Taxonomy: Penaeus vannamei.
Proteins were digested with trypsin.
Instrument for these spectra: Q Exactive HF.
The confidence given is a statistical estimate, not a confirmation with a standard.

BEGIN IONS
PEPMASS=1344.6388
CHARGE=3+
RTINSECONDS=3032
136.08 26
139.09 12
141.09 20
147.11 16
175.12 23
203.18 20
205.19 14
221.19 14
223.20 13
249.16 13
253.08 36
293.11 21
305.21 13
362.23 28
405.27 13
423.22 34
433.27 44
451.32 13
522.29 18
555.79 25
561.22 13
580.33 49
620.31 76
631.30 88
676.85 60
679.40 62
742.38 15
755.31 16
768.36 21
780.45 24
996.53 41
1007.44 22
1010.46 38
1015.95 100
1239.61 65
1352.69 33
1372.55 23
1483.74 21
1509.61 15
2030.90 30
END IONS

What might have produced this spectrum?
(itraq8)-GAFVTTDGGELMLYELPPVEVHSC(cam)DQNHPC(cam)QAR (prob. 0.99)

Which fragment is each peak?
136.08	immonium Y
175.12	y1
293.11	int(YE)
362.23	b1
405.27	a2
423.22	int(PPVE)
433.27	b2
522.29	int(PPVEV)
580.33	b3
631.30	y5
679.40	b4
755.31	y12(2+)
768.36	y6
780.45	b5
996.53	b7
1007.44	y17-NH3(2+)
1010.46	y8
1015.95	y17(2+)
1239.61	b10
1352.69	b11
1372.55	y11
1483.74	b12
1509.61	y12
2030.90	y17